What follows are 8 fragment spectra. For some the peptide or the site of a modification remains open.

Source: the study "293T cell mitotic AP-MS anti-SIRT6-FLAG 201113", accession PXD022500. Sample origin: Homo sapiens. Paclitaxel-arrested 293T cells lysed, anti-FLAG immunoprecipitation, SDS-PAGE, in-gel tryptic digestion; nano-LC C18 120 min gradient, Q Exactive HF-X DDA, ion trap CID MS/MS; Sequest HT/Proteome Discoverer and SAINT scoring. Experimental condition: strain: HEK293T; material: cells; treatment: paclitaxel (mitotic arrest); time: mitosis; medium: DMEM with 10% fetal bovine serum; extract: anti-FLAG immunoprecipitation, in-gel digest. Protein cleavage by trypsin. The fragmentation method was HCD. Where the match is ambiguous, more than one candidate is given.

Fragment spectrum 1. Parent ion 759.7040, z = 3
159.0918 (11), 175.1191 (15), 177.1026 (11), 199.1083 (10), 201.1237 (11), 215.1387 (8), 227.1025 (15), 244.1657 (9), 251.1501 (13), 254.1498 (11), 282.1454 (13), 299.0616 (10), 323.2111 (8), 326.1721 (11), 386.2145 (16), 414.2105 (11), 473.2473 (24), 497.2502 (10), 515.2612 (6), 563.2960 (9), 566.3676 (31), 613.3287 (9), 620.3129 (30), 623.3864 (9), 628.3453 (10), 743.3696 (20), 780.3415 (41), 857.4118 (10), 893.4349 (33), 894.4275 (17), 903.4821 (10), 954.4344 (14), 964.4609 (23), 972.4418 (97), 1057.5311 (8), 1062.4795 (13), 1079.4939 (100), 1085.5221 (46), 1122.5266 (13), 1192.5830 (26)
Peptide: HLYTLDGGDIIN[Deamidated]ALC[Carbamidomethyl]FSPNR
How sure: 0.90
Fragment assignments:
159.0918 11 unknown
175.1191 15 y(1)
177.1026 11 unknown
199.1083 10 unknown
201.1237 11 unknown
215.1387 8 int(TL)
227.1025 15 unknown
244.1657 9 unknown
251.1501 13 b(2)
254.1498 11 unknown
282.1454 13 unknown
299.0616 10 unknown
323.2111 8 unknown
326.1721 11 unknown
386.2145 16 y(3)
414.2105 11 b(3)
473.2473 24 y(4)
497.2502 10 b(4)-H2O
515.2612 6 b(4)
563.2960 9 unknown
566.3676 31 unknown
613.3287 9 unknown
620.3129 30 y(5)
623.3864 9 unknown
628.3453 10 b(5)
743.3696 20 b(6)
780.3415 41 y(6)
857.4118 10 b(8)
893.4349 33 y(7)
894.4275 17 b(16)-NH3^2
903.4821 10 unknown
954.4344 14 b(9)-H2O
964.4609 23 y(8)
972.4418 97 b(9)
1057.5311 8 a(10)
1062.4795 13 y(9)-NH3
1079.4939 100 y(9)
1085.5221 46 b(10)
1122.5266 13 unknown
1192.5830 26 y(10)

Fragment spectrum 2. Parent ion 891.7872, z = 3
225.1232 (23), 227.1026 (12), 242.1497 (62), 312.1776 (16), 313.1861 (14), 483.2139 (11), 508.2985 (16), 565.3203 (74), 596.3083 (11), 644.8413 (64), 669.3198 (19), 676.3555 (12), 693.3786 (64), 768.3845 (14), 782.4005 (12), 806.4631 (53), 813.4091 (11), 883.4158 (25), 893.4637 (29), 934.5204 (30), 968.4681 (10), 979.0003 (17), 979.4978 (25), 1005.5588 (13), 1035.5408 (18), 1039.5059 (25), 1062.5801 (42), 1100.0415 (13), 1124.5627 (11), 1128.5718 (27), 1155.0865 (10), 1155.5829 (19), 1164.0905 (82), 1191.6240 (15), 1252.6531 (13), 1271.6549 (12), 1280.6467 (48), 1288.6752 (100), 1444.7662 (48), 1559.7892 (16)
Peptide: IQAGEIGEMK[Carbamidomethyl]DGVPEGAQLQGPVHR
How sure: 0.30
Also possible: IQAGEIGEM[Carbamidomethyl]KDGVPEGAQLQGPVHR, 0.15; IQAGEIGE[Carbamidomethyl]MKDGVPEGAQLQGPVHR, 0.10; IQAGE[Carbamidomethyl]IGEMKDGVPEGAQLQGPVHR, 0.10
Fragment assignments under the best match:
225.1232 23 b(2)-NH3
227.1026 12 int(PE)
242.1497 62 b(2)
312.1776 16 y(2)
313.1861 14 b(3)
483.2139 11 unknown
508.2985 16 y(4)
565.3203 74 y(5)
596.3083 11 unknown
644.8413 64 y(12)^2
669.3198 19 unknown
676.3555 12 y(6)-NH3
693.3786 64 y(6)
768.3845 14 unknown
782.4005 12 unknown
806.4631 53 y(7)
813.4091 11 unknown
883.4158 25 unknown
893.4637 29 unknown
934.5204 30 y(8)
968.4681 10 unknown
979.0003 17 unknown
979.4978 25 unknown
1005.5588 13 y(9)
1035.5408 18 unknown
1039.5059 25 unknown
1062.5801 42 y(10)
1100.0415 13 unknown
1124.5627 11 unknown
1128.5718 27 unknown
1155.0865 10 unknown
1155.5829 19 unknown
1164.0905 82 unknown
1191.6240 15 y(11)
1252.6531 13 unknown
1271.6549 12 y(12)-NH3
1280.6467 48 unknown
1288.6752 100 y(12)
1444.7662 48 y(14)
1559.7892 16 y(15)

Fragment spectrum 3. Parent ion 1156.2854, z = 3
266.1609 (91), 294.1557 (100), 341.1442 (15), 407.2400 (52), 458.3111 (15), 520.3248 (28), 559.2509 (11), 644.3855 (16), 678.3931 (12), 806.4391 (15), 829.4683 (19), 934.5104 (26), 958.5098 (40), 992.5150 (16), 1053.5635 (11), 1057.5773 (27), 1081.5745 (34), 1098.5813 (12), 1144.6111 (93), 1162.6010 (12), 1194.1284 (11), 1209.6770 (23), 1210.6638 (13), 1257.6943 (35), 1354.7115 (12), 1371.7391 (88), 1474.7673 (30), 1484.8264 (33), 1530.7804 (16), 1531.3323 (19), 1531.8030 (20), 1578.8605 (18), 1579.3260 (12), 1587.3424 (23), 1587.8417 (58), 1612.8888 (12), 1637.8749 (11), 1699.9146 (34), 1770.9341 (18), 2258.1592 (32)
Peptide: [Carbamidomethyl]-HVILGTQQFKPNEFASQINLSVENAWGILR
How sure: 0.45
Also possible: H[Carbamidomethyl]VILGTQQFKPNEFASQINLSVENAWGILR, 0.25
Fragment assignments under the best match:
266.1609 91 a(2)
294.1557 100 b(2)
341.1442 15 int(PNE)
407.2400 52 b(3)
458.3111 15 y(4)
520.3248 28 b(4)
559.2509 11 int(PNEFA)
644.3855 16 y(5)
678.3931 12 b(6)
806.4391 15 unknown
829.4683 19 y(7)
934.5104 26 b(8)
958.5098 40 y(8)
992.5150 16 unknown
1053.5635 11 unknown
1057.5773 27 y(9)
1081.5745 34 b(9)
1098.5813 12 unknown
1144.6111 93 y(10)
1162.6010 12 unknown
1194.1284 11 unknown
1209.6770 23 b(10)
1210.6638 13 unknown
1257.6943 35 y(11)
1354.7115 12 y(12)-NH3
1371.7391 88 y(12)
1474.7673 30 unknown
1484.8264 33 y(13)
1530.7804 16 unknown
1531.3323 19 unknown
1531.8030 20 b(13)-H2O
1578.8605 18 unknown
1579.3260 12 unknown
1587.3424 23 y(28)^2
1587.8417 58 y(28)^2 13C
1612.8888 12 y(14)
1637.8749 11 unknown
1699.9146 34 y(15)
1770.9341 18 y(16)
2258.1592 32 y(20)

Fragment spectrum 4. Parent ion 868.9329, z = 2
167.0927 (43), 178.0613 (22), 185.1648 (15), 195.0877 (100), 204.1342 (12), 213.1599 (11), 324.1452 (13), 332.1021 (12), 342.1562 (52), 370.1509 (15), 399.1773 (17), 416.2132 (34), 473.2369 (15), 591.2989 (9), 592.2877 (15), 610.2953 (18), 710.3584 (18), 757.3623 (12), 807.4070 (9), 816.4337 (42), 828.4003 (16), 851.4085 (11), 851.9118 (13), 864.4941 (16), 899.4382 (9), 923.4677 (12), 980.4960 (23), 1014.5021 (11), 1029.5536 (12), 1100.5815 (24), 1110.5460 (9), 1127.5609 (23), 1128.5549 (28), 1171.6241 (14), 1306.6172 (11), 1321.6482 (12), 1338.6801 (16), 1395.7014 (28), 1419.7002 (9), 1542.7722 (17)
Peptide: GHFGPINSVAFH[Carbamidomethyl]PDGK
How sure: 0.70
Fragment assignments:
167.0927 43 a(2)
178.0613 22 unknown
185.1648 15 unknown
195.0877 100 b(2)
204.1342 12 y(2)
213.1599 11 unknown
324.1452 13 b(3)-H2O
332.1021 12 unknown
342.1562 52 b(3)
370.1509 15 unknown
399.1773 17 b(4)
416.2132 34 y(4)
473.2369 15 unknown
591.2989 9 b(6)-H2O
592.2877 15 y(5)-H2O
610.2953 18 y(5)
710.3584 18 unknown
757.3623 12 y(6)
807.4070 9 unknown
816.4337 42 unknown
828.4003 16 y(7)
851.4085 11 unknown
851.9118 13 unknown
864.4941 16 unknown
899.4382 9 unknown
923.4677 12 unknown
980.4960 23 b(10)
1014.5021 11 y(9)
1029.5536 12 unknown
1100.5815 24 unknown
1110.5460 9 b(11)-NH3
1127.5609 23 b(11)
1128.5549 28 b(11) 13C
1171.6241 14 unknown
1306.6172 11 unknown
1321.6482 12 b(12)
1338.6801 16 y(12)
1395.7014 28 y(13)
1419.7002 9 unknown
1542.7722 17 y(14)

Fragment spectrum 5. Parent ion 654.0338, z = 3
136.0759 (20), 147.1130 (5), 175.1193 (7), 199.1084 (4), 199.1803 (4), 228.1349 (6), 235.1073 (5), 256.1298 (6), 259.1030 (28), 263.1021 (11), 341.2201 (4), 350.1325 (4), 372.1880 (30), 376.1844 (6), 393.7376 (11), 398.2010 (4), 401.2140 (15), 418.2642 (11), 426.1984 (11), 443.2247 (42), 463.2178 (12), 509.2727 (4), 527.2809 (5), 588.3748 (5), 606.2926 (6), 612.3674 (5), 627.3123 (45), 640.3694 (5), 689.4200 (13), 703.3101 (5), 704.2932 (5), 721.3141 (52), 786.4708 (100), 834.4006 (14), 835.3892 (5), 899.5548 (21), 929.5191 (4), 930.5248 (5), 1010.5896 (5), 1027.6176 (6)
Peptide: [Carbamidomethyl]-SNLAYDIVQLPTGLTGIK
How sure: 0.75
Fragment assignments:
136.0759 20 Imm-Y
147.1130 5 y(1)
175.1193 7 unknown
199.1084 4 int(PT)
199.1803 4 unknown
228.1349 6 int(NL)
235.1073 5 int(AY)
256.1298 6 int(PTG)
259.1030 28 b(2)
263.1021 11 unknown
341.2201 4 int(IVQ)
350.1325 4 int(AYD)
372.1880 30 b(3)
376.1844 6 unknown
393.7376 11 y(8)^2
398.2010 4 unknown
401.2140 15 unknown
418.2642 11 y(4)
426.1984 11 b(4)-NH3
443.2247 42 b(4)
463.2178 12 int(LAYD)
509.2727 4 unknown
527.2809 5 int(PTGLTG)
588.3748 5 y(6)
606.2926 6 b(5)
612.3674 5 unknown
627.3123 45 unknown
640.3694 5 unknown
689.4200 13 y(7)
703.3101 5 b(6)-H2O
704.2932 5 b(6)-NH3
721.3141 52 b(6)
786.4708 100 y(8)
834.4006 14 b(7)
835.3892 5 unknown
899.5548 21 y(9)
929.5191 4 unknown
930.5248 5 unknown
1010.5896 5 y(10)-NH3
1027.6176 6 y(10)

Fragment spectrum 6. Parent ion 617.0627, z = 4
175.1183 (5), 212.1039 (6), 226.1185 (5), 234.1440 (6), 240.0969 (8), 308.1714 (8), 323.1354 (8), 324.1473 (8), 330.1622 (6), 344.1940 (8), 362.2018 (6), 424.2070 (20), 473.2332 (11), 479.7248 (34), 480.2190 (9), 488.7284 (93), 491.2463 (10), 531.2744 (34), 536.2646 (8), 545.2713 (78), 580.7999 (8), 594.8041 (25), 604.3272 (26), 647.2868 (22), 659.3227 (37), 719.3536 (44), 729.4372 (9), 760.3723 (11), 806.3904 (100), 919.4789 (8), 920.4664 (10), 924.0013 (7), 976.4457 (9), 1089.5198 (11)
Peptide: [Carbamidomethyl]-HLSDHLSELVEQTLSDLEQSK
How sure: 0.40
Also possible: H[Carbamidomethyl]LSDHLSELVEQTLSDLEQSK, 0.25
Fragment assignments under the best match:
175.1183 5 unknown
212.1039 6 unknown
226.1185 5 unknown
234.1440 6 y(2)
240.0969 8 unknown
308.1714 8 b(2)
323.1354 8 unknown
324.1473 8 b(5)^2
330.1622 6 unknown
344.1940 8 y(3)-H2O
362.2018 6 y(3)
424.2070 20 b(7)^2
473.2332 11 y(4)-H2O
479.7248 34 b(8)-H2O^2
480.2190 9 unknown
488.7284 93 b(8)^2
491.2463 10 y(4)
531.2744 34 unknown
536.2646 8 b(9)-H2O^2
545.2713 78 b(9)^2
580.7999 8 unknown
594.8041 25 b(10)^2
604.3272 26 y(5)
647.2868 22 b(5)
659.3227 37 b(11)^2
719.3536 44 y(6)
729.4372 9 unknown
760.3723 11 b(6)
806.3904 100 y(7)
919.4789 8 y(8)
920.4664 10 unknown
924.0013 7 unknown
976.4457 9 b(8)
1089.5198 11 b(9)

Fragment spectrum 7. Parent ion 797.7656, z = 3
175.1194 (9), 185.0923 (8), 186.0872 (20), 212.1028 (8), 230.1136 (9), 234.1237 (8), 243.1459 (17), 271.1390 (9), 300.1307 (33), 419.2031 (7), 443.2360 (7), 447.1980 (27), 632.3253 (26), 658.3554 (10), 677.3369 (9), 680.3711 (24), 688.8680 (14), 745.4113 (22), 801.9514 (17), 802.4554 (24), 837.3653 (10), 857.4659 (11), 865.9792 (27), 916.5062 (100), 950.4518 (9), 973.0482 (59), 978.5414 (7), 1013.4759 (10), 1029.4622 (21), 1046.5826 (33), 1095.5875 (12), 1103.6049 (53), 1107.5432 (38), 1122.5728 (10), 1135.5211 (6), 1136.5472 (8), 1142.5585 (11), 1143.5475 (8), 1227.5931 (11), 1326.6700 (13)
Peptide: [Carbamidomethyl]-GANFLTQILLRPGASDLTGSFR
How sure: 0.65
Fragment assignments:
175.1194 9 y(1)
185.0923 8 unknown
186.0872 20 b(2)
212.1028 8 int(TQ-H2O)
230.1136 9 int(TQ)
234.1237 8 unknown
243.1459 17 unknown
271.1390 9 unknown
300.1307 33 b(3)
419.2031 7 a(4)
443.2360 7 unknown
447.1980 27 b(4)
632.3253 26 y(12)^2
658.3554 10 unknown
677.3369 9 unknown
680.3711 24 y(6)
688.8680 14 y(13)^2
745.4113 22 y(14)^2
801.9514 17 y(15)^2
802.4554 24 y(15)^2 13C
837.3653 10 unknown
857.4659 11 y(16)-NH3^2
865.9792 27 y(16)^2
916.5062 100 y(17)^2
950.4518 9 unknown
973.0482 59 y(18)^2
978.5414 7 unknown
1013.4759 10 unknown
1029.4622 21 unknown
1046.5826 33 y(19)^2
1095.5875 12 unknown
1103.6049 53 y(20)^2
1107.5432 38 y(11)
1122.5728 10 unknown
1135.5211 6 unknown
1136.5472 8 unknown
1142.5585 11 unknown
1143.5475 8 unknown
1227.5931 11 unknown
1326.6700 13 unknown

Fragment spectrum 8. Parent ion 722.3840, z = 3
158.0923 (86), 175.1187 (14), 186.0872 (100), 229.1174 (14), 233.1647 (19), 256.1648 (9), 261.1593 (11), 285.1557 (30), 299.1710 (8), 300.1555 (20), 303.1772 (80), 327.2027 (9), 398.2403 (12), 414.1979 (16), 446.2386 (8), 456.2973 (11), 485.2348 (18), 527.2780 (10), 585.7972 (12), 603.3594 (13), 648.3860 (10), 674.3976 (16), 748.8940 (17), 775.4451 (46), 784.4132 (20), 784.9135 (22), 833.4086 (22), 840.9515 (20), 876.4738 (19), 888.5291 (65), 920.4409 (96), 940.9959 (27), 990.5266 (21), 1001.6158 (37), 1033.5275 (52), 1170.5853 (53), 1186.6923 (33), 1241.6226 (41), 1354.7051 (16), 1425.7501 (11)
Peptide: [Carbamidomethyl]-GAVEALAAALAHISGATSVDQR
How sure: 0.60
Fragment assignments:
158.0923 86 a(2)
175.1187 14 y(1)
186.0872 100 b(2)
229.1174 14 int(VE)
233.1647 19 unknown
256.1648 9 int(ALA)
261.1593 11 unknown
285.1557 30 b(3)
299.1710 8 unknown
300.1555 20 int(AVE)
303.1772 80 y(2)
327.2027 9 int(ALAA)
398.2403 12 unknown
414.1979 16 b(4)
446.2386 8 unknown
456.2973 11 unknown
485.2348 18 b(5)
527.2780 10 unknown
585.7972 12 y(11)^2
603.3594 13 unknown
648.3860 10 unknown
674.3976 16 unknown
748.8940 17 y(15)^2
775.4451 46 unknown
784.4132 20 y(16)^2
784.9135 22 y(16)^2 13C
833.4086 22 y(8)
840.9515 20 y(17)^2
876.4738 19 y(18)^2
888.5291 65 unknown
920.4409 96 y(9)
940.9959 27 y(19)^2
990.5266 21 y(20)^2
1001.6158 37 unknown
1033.5275 52 y(10)
1170.5853 53 y(11)
1186.6923 33 unknown
1241.6226 41 y(12)
1354.7051 16 y(13)
1425.7501 11 y(14)